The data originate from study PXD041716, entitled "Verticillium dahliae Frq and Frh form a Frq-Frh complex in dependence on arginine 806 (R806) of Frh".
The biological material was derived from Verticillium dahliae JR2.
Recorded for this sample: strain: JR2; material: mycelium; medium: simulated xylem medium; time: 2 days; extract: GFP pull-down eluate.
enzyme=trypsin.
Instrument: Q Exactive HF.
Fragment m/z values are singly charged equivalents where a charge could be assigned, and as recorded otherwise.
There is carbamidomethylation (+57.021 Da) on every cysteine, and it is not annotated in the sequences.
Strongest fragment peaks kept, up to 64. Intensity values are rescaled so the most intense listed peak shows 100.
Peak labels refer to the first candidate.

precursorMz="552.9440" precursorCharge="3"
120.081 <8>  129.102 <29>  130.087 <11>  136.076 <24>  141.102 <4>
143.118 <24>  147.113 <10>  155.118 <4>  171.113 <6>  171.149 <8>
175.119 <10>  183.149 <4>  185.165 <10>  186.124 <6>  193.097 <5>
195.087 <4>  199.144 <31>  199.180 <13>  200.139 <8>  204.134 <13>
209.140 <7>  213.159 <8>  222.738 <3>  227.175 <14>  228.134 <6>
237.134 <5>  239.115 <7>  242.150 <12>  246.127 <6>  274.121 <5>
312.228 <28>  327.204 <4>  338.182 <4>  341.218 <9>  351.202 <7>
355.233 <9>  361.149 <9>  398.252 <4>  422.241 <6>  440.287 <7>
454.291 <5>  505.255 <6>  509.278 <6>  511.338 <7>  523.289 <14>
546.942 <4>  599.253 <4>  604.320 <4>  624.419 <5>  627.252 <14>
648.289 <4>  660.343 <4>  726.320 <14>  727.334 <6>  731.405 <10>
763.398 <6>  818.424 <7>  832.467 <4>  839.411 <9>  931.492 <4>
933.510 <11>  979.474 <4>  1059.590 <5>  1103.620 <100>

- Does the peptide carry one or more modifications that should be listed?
  Yes, the following: cyclisation to pyroglutamate on the N-terminus.

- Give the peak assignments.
  147.11 = y1 +K, 204.13 = y2 +G, 351.20 = y3 +F, 422.24 = y4 +A, 523.29 = y5 +T, 660.34 = y6 +H, 818.42 = y8 +AS, 931.49 = y9 +I, 627.25 = b6, 726.32 = b7 +V, 839.41 = b8 +I, 727.33 = b14++, 129.10 = y1-H2O, 130.09 = y1-NH3, 186.12 = y2-H2O, 979.47 = b10-H2O, 599.25 = a6, 546.94 = prec-H2O+++, 338.18 = int(THV), 120.08 = F immonium, 136.08 = Y immonium

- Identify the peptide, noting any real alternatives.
  [-17.0265]-QGGYTHVIASHTAFGK, very strong

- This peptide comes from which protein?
  Probable electron transfer flavoprotein subunit alpha (VDGE_09044, A0A444S5G3), residues 115 to 130 (other genes whose proteins hold it: 1).